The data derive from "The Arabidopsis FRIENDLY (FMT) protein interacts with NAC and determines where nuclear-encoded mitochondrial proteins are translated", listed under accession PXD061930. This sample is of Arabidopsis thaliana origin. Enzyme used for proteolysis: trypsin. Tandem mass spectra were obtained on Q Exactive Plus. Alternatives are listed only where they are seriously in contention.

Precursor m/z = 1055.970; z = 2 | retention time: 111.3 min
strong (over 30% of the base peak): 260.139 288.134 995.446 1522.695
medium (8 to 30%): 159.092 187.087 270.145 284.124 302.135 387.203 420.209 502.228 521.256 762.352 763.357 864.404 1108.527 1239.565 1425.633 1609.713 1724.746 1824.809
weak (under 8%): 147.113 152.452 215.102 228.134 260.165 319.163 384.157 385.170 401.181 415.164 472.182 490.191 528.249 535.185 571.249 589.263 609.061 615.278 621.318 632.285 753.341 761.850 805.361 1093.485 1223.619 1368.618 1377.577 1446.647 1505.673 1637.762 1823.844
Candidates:
1) TWVDSPGEMIMTNQTTGDK	99%
Modified residues: none; Calculated monoisotopic mass: 2109.9347 Da; Bonds covered: 15 of 18; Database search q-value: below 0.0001; Protein match: Oxysterol-binding protein-related protein 3B (ORP3B, Q9SR33); Location: 242-260; Protein's organism: Arabidopsis thaliana; Measured neutral mass: 2109.925 Da; Order taken from the database: T1-W2, N13-Q14, G17-D18
Peak labels:
147.113: y1
159.092: Imm-W
215.102: int(VD)
260.139: a2
284.124: int(PGE)
288.134: b2
302.135: y3-NH3
319.163: y3
387.203: b3
401.181: int(WVD)
415.164: int(PGEM)
420.209: y4
502.228: b4
521.256: y5
528.249: int(PGEMI)
571.249: b5-H2O
589.263: b5
632.285: y6-NH3
753.341: y14-NH3++
761.850: y14++
762.352: y14++ 13C
763.357: y7
805.361: y15++
864.404: y8
995.446: y9
1108.527: y10
1239.565: y11
1368.618: y12
1425.633: y13
1505.673: y14-NH3
1522.695: y14
1609.713: y15
1724.746: y16